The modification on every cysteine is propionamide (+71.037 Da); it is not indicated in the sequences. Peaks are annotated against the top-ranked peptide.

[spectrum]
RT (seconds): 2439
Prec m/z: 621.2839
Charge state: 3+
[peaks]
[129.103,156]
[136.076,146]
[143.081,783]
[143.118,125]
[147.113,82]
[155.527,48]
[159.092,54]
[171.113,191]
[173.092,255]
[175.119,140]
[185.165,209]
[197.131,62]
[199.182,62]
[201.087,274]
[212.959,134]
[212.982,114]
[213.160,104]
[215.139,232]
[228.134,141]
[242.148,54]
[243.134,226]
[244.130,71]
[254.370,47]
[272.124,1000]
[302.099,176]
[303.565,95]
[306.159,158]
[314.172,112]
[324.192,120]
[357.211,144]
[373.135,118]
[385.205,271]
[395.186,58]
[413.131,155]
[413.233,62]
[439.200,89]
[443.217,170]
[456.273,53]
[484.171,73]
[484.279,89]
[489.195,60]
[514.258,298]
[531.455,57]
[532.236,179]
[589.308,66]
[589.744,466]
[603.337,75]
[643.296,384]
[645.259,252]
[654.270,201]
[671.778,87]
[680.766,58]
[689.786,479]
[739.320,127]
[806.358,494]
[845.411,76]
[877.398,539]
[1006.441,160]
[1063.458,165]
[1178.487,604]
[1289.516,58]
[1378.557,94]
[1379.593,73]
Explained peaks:
175.119 y1
306.159 y2
443.217 y3
514.258 y4
643.296 y5
806.358 y6
877.398 y7
439.200 y7^2
1006.441 y8
1063.458 y9
532.236 y9^2
1178.487 y10
589.744 y10^2
654.270 y11^2
1378.557 y12
689.786 y12^2
739.320 y13^2
143.081 b2
272.124 b3
385.205 b4
484.279 b5
1289.516 y11-H2O
645.259 y11-H2O^2
244.130 a3
357.211 a4
143.118 int(VA-CO)
171.113 int(VA)
173.092 int(AE-CO)
185.165 int(LV-CO)
201.087 int(AE)
213.160 int(LV)
215.139 int(EL-CO)
243.134 int(EL)
302.099 int(EN[Deamidated]G)
314.172 int(AEL)
373.135 int(AEN[Deamidated]G)
136.076 immonium Y
Candidate peptides:
1. AAELVAEN[Deamidated]GEAYEAHMR 99%
Formula: C78H120N22O29S | Theoretical neutral mass: 1860.8312 Da | Precursor mass error: -0.7 ppm | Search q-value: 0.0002 | Measured neutral mass: 1860.830 Da | Order taken from the database: none

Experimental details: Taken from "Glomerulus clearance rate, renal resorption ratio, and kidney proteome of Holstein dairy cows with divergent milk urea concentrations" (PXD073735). The specimen is from Bos taurus. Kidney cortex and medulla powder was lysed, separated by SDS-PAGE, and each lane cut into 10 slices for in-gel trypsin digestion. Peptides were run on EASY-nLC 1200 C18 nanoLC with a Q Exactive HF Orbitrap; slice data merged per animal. Conditions of this sample: strain: German Holstein; material: kidney cortex and medulla; medium: total mixed ration, 15% crude protein. The proteins had been digested by trypsin. Source instrument: Q Exactive HF.